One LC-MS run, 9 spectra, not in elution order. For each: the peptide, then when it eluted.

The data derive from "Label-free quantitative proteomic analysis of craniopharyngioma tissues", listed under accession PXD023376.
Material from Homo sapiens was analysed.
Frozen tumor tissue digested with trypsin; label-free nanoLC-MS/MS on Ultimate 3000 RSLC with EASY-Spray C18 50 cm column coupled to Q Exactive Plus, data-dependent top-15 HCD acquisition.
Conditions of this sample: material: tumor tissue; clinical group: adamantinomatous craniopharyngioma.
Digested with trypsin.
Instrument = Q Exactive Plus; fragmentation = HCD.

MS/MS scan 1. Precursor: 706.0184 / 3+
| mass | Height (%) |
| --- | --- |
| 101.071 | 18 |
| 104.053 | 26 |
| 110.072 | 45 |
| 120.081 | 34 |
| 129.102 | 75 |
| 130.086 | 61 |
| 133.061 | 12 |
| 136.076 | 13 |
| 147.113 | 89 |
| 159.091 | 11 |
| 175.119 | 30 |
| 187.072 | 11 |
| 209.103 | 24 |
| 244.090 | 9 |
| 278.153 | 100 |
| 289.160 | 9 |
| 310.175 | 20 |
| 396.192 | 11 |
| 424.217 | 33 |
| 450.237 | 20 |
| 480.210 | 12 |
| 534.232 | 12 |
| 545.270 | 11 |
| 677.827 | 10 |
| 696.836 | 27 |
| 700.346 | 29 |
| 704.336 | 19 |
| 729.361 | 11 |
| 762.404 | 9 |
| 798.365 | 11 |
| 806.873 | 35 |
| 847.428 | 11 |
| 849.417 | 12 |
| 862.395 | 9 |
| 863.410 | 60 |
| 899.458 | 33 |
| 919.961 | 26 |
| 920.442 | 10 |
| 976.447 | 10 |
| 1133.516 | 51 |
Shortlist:
  KRPYDSDNLQHEELLMK	99%
Assignments: [(147.11, "y1 +K"), (278.15, "y2 +M"), (762.40, "y6"), (899.46, "y7 +H"), (450.24, "y7^2+"), (862.40, "b7"), (976.45, "b8 +N"), (545.27, "b9^2+ +L"), (677.83, "b11^2+ +QH"), (806.87, "b13^2+ +EE"), (863.41, "b14^2+ +L"), (919.96, "b15^2+ +L"), (129.10, "y1-18"), (130.09, "y1-17"), (729.36, "b6-18"), (480.21, "b8-17^2+"), (798.37, "b13-17^2+"), (700.35, "parent-17^3+"), (101.07, "imm Q"), (104.05, "imm M"), (110.07, "imm H"), (136.08, "imm Y")]
Eluted at 39.0 min

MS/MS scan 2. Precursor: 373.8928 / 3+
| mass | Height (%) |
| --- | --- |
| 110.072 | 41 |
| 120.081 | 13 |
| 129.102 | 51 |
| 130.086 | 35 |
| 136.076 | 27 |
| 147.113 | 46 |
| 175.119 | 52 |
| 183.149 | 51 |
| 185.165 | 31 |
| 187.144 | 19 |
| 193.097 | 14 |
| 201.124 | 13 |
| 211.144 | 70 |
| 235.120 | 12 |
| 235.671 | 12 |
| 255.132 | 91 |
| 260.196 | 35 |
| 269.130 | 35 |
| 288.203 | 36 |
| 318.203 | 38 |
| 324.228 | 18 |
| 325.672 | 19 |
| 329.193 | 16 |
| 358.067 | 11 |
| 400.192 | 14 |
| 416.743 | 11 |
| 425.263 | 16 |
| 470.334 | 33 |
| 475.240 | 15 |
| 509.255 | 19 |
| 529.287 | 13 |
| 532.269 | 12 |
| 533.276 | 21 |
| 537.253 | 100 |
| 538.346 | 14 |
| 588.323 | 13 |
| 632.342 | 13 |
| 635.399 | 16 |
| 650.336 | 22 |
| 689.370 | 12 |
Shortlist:
  DRQHLPLIK	99%
Assignments: [(147.11, "y1 +K"), (260.20, "y2 +I"), (187.14, "y3^2+ +L"), (470.33, "y4 +P"), (235.67, "y4^2+"), (400.19, "b3 +DRQ"), (537.25, "b4 +H"), (269.13, "b4^2+"), (650.34, "b5 +L"), (325.67, "b5^2+"), (129.10, "y1-18"), (130.09, "y1-17"), (509.26, "a4"), (324.23, "LPL internal"), (110.07, "imm H")]
Eluted at 31.8 min

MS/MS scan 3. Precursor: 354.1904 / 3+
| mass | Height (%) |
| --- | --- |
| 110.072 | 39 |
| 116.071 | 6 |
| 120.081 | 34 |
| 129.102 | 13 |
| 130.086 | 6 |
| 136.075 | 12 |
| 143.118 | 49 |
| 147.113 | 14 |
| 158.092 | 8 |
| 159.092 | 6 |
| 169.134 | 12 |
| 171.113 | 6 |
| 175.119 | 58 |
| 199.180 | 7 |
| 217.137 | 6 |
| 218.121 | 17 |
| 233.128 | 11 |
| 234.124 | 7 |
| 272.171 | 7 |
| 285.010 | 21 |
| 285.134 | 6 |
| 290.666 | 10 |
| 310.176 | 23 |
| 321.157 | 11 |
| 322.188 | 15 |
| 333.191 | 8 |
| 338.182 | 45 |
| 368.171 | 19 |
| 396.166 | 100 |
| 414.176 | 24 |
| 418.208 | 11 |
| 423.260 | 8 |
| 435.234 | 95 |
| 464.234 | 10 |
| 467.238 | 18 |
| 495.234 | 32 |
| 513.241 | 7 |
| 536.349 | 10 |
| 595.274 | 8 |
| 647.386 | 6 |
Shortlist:
  EFHVLPYR	99%
Assignments: [(175.12, "y1 +R"), (338.18, "y2 +Y"), (435.23, "y3 +P"), (218.12, "y3^2+"), (647.39, "y5 +VL"), (414.18, "b3 +EFH"), (513.24, "b4 +V"), (158.09, "y1-17"), (321.16, "y2-17"), (418.21, "y3-17"), (396.17, "b3-18"), (495.23, "b4-18"), (285.13, "FH internal"), (110.07, "imm H"), (120.08, "imm F"), (136.08, "imm Y")]
Eluted at 51.8 min

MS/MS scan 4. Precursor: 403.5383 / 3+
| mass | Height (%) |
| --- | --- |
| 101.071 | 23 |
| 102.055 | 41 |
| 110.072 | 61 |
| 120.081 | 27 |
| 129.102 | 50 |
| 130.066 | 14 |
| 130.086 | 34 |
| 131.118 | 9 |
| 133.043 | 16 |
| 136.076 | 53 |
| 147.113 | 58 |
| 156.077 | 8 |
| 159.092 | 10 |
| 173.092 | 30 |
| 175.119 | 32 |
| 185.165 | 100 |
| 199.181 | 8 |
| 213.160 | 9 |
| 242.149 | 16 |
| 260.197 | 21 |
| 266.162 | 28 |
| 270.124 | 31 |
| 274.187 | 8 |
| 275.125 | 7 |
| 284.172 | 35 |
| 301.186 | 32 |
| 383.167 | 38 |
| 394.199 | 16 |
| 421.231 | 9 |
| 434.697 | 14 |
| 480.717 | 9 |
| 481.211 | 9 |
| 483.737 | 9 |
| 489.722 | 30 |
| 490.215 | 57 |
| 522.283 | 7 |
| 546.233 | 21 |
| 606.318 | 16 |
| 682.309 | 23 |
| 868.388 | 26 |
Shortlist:
  VIQWC[Carbamidomethyl]THHK	99%
Assignments: [(147.11, "y1 +K"), (284.17, "y2 +H"), (421.23, "y3 +H"), (522.28, "y4 +T"), (682.31, "y5 +C[Carbamidomethyl]"), (868.39, "y6 +W"), (434.70, "y6^2+"), (213.16, "b2 +VI"), (129.10, "y1-18"), (130.09, "y1-17"), (266.16, "y2-18"), (489.72, "y7-18^2+"), (490.22, "y7-17^2+"), (185.17, "a2"), (242.15, "IQ internal"), (275.13, "HH internal"), (101.07, "imm Q"), (110.07, "imm H"), (133.04, "imm C(cam)"), (159.09, "imm W")]
Eluted at 23.1 min

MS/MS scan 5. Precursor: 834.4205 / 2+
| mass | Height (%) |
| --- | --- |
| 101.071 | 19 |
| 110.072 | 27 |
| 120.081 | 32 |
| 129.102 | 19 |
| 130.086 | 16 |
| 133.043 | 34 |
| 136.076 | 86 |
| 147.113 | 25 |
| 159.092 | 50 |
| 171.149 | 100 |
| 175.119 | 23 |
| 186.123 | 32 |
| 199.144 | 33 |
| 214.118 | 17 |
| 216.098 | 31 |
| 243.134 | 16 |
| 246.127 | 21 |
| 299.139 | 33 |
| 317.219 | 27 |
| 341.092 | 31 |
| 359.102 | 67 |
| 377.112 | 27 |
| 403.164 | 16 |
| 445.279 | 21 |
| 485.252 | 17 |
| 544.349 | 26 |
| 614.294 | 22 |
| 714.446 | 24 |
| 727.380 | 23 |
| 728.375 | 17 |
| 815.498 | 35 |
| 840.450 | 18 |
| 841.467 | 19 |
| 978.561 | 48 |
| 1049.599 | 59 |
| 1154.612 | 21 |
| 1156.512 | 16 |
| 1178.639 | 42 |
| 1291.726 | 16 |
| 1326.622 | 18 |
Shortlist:
  ESC[Carbamidomethyl]LEAYTGIVQGLK	99%
Assignments: [(147.11, "y1 +K"), (317.22, "y3 +GL"), (445.28, "y4 +Q"), (544.35, "y5 +V"), (714.45, "y7 +GI"), (815.50, "y8 +T"), (978.56, "y9 +Y"), (1049.60, "y10 +A"), (1178.64, "y11 +E"), (1291.73, "y12 +L"), (377.11, "b3 +ESC[Carbamidomethyl]"), (129.10, "y1-18"), (130.09, "y1-17"), (359.10, "b3-18"), (243.13, "LE internal"), (403.16, "C[Carbamidomethyl]LE internal"), (101.07, "imm Q"), (133.04, "imm C(cam)"), (136.08, "imm Y")]
Eluted at 135.9 min

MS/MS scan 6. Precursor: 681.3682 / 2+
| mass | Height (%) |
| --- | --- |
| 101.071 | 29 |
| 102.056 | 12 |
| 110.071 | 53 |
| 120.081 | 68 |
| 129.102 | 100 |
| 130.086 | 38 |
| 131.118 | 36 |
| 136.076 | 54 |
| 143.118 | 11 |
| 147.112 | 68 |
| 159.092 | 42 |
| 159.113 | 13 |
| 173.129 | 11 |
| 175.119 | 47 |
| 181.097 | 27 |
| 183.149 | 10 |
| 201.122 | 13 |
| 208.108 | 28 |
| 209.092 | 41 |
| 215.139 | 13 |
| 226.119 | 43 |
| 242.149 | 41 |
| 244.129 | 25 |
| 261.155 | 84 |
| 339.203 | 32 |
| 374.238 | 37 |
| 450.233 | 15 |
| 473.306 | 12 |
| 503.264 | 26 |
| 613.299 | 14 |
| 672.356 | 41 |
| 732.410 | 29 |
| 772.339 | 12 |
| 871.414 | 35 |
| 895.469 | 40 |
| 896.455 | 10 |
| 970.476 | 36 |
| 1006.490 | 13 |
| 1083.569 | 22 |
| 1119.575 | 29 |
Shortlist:
  QPIQYC[Carbamidomethyl]VVINK	99%
Assignments: [(147.11, "y1 +K"), (261.16, "y2 +N"), (374.24, "y3 +I"), (473.31, "y4 +V"), (732.41, "y6 +C[Carbamidomethyl]V"), (895.47, "y7 +Y"), (226.12, "b2 +QP"), (339.20, "b3 +I"), (129.10, "y1-18"), (130.09, "y1-17"), (244.13, "y2-17"), (1006.49, "y8-17"), (1119.58, "y9-17"), (208.11, "b2-18"), (209.09, "b2-17"), (450.23, "b4-17"), (613.30, "b5-17"), (772.34, "b6-18"), (871.41, "b7-18"), (970.48, "b8-18"), (1083.57, "b9-18"), (101.07, "a1"), (672.36, "parent-18^2+"), (242.15, "IQ internal"), (136.08, "imm Y")]
Eluted at 66.0 min

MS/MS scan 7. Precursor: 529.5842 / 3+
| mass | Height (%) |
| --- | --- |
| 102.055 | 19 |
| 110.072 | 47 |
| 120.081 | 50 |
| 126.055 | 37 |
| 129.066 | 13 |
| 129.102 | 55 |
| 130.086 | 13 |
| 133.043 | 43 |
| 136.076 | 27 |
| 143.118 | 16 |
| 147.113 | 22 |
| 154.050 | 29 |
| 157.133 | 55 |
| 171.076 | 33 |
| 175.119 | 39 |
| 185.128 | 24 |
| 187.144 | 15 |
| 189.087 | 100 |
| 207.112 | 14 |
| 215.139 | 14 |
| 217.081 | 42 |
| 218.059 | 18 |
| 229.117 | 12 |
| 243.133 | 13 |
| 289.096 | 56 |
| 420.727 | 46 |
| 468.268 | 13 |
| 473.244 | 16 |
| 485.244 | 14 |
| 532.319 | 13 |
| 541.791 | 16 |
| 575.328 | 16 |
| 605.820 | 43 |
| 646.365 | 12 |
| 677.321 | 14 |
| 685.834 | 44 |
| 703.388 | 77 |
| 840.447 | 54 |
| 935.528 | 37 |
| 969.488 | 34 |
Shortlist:
  SEC[Carbamidomethyl]GALEHGAWTLR	99%
Assignments: [(175.12, "y1 +R"), (575.33, "y4 +WTL"), (646.37, "y5 +A"), (703.39, "y6 +G"), (840.45, "y7 +H"), (420.73, "y7^2+"), (969.49, "y8 +E"), (485.24, "y8^2+"), (541.79, "y9^2+ +L"), (605.82, "y11^2+ +GA"), (685.83, "y12^2+ +C[Carbamidomethyl]"), (217.08, "b2 +SE"), (677.32, "y12-17^2+"), (189.09, "a2"), (129.07, "GA internal"), (157.13, "AL-28 internal"), (185.13, "AL internal"), (187.14, "TL-28 internal"), (215.14, "TL internal"), (218.06, "C[Carbamidomethyl]G internal"), (243.13, "LE internal"), (289.10, "C[Carbamidomethyl]GA internal"), (102.06, "imm E"), (110.07, "imm H"), (133.04, "imm C(cam)")]
Eluted at 52.9 min

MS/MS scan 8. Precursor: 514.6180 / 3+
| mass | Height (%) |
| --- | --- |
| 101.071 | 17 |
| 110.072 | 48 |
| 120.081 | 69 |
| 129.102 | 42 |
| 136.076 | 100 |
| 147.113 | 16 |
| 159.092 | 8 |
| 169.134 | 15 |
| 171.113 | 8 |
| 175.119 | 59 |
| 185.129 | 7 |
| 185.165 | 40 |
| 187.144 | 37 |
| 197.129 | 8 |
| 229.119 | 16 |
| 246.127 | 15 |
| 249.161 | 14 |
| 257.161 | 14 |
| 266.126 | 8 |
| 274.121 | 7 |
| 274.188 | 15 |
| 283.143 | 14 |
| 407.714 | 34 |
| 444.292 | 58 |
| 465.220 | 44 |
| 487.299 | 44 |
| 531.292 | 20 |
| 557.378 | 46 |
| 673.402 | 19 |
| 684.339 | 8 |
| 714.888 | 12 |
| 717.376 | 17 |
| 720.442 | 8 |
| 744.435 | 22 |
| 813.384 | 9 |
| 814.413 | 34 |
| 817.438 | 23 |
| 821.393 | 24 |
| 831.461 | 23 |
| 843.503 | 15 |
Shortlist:
  LGIDHYVASVNVVR	99%
Assignments: [(175.12, "y1 +R"), (274.19, "y2 +V"), (487.30, "y4 +NV"), (673.40, "y6 +SV"), (744.44, "y7 +A"), (843.50, "y8 +V"), (714.89, "y13^2+"), (171.11, "b2 +LG"), (257.16, "y2-17"), (110.07, "imm H"), (136.08, "imm Y")]
Eluted at 86.6 min

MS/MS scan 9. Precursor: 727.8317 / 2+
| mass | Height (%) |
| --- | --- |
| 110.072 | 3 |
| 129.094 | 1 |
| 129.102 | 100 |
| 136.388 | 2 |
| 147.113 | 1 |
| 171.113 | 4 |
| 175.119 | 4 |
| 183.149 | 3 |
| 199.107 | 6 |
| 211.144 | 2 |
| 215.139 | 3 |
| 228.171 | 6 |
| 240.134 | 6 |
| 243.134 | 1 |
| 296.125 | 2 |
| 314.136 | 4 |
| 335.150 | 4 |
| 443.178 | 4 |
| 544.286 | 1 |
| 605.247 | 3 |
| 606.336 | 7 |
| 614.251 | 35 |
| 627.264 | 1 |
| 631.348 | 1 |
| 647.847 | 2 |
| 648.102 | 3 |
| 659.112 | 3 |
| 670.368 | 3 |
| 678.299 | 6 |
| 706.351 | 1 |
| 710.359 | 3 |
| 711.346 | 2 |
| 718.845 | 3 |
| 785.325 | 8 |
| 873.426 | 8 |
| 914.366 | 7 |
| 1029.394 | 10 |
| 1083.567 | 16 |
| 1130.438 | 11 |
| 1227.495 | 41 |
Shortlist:
  VKPTDEGTYEC[Carbamidomethyl]R	99%
Assignments: [(175.12, "y1 +R"), (335.15, "y2 +C[Carbamidomethyl]"), (785.33, "y6"), (914.37, "y7 +E"), (1029.39, "y8 +D"), (1130.44, "y9 +T"), (1227.50, "y10 +P"), (614.25, "y10^2+"), (678.30, "y11^2+ +K"), (228.17, "b2 +VK"), (605.25, "y10-18^2+"), (211.14, "b2-17"), (171.11, "PT-28 internal"), (199.11, "PT internal"), (296.13, "PTD-18 internal"), (314.14, "PTD internal"), (443.18, "PTDE internal")]
Eluted at 19.4 min